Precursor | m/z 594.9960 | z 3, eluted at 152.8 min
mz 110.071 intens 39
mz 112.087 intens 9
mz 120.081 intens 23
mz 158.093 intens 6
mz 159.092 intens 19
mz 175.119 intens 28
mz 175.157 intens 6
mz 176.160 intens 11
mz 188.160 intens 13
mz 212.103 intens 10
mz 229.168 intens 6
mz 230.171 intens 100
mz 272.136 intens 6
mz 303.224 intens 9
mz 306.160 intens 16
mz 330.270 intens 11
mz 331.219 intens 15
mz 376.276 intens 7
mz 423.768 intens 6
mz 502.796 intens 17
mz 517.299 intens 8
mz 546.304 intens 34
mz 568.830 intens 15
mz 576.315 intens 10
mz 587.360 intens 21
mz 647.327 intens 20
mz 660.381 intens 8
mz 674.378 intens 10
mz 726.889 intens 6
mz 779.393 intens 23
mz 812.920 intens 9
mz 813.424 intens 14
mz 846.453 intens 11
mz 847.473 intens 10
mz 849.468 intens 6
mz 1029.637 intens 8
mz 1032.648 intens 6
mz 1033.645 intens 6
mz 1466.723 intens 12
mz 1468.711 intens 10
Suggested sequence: [TMT6plex]-TWFDK[TMT6plex]PNFNR
Posterior probability: 0.99
PTMs: a TMT 6/10/11-plex tag on the N-terminus and a TMT 6/10/11-plex tag on K5
Molecular formula: C78[13C]8H125N19[15N]2O20
Theoretical neutral mass: 1781.9619 Da
Error: +2.4 ppm
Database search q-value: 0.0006
Peak assignments:
mz 110.071 intens 39 n/a
mz 112.087 intens 9 immonium R-17
mz 120.081 intens 23 immonium F
mz 158.093 intens 6 y1-17
mz 159.092 intens 19 immonium W
mz 175.119 intens 28 y1
mz 175.157 intens 6 n/a
mz 176.160 intens 11 n/a
mz 188.160 intens 13 n/a
mz 212.103 intens 10 n/a
mz 229.168 intens 6 n/a
mz 230.171 intens 100 intact tag
mz 272.136 intens 6 y2-17
mz 303.224 intens 9 a1
mz 306.160 intens 16 n/a
mz 330.270 intens 11 n/a
mz 331.219 intens 15 b1
mz 376.276 intens 7 n/a
mz 423.768 intens 6 n/a
mz 502.796 intens 17 y6^2
mz 517.299 intens 8 b2
mz 546.304 intens 34 n/a
mz 568.830 intens 15 b5^2
mz 576.315 intens 10 n/a
mz 587.360 intens 21 n/a
mz 647.327 intens 20 y5
mz 660.381 intens 8 n/a
mz 674.378 intens 10 b7^2
mz 726.889 intens 6 y9^2
mz 779.393 intens 23 b4
mz 812.920 intens 9 n/a
mz 813.424 intens 14 n/a
mz 846.453 intens 11 n/a
mz 847.473 intens 10 n/a
mz 849.468 intens 6 n/a
mz 1029.637 intens 8 n/a
mz 1032.648 intens 6 n/a
mz 1033.645 intens 6 n/a
mz 1466.723 intens 12 n/a
mz 1468.711 intens 10 n/a

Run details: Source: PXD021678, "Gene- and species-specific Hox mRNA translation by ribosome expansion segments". The specimen is from Mus musculus. Sample conditions: strain: C3H/10T1/2; material: cell lysate; extract: 4xS1m aptamer RNA pulldown, RNase A eluate. The proteins were cleaved with trypsin. Acquired on LTQ Orbitrap Elite with HCD.